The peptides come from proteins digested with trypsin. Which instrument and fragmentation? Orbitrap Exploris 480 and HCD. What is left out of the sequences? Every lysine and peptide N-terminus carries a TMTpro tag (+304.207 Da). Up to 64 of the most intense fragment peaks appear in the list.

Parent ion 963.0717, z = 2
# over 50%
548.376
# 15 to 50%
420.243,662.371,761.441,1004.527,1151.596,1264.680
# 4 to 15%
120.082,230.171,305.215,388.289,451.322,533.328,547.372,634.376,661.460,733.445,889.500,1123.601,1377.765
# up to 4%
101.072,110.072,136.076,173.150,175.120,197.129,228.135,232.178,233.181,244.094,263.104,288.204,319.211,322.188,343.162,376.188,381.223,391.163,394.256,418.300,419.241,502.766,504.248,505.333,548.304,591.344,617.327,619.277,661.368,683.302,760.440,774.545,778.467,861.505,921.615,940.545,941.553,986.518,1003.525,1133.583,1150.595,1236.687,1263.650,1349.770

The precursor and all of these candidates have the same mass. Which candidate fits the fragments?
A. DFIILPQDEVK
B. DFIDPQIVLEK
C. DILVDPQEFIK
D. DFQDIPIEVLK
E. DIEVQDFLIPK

E, which is DIEVQDFLIPK. A count of matched b and y ions gives 2 for A, 2 for B, 3 for C, 2 for D and 14 for E.

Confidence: confident
Matched peaks:
548.376 y2
662.371 b3
1004.527 b6
1151.596 b7
420.243 b1
761.441 b4
1264.680 b8
451.322 y1
889.500 b5
533.328 b2
120.082 imm(F)
661.460 y3
305.215 cleaved tag
1377.765 b9
1123.601 a7
634.376 a3
733.445 a4
244.094 internal QD
1236.687 a8
343.162 internal VQD
391.163 internal QDF
505.333 a2
504.248 internal QDFL
921.615 y5
376.188 internal DFL
861.505 a5
101.072 imm(Q)
228.135 internal VQ
986.518 b6-H2O
263.104 internal DF
1349.770 a9
1133.583 b7-H2O
774.545 y4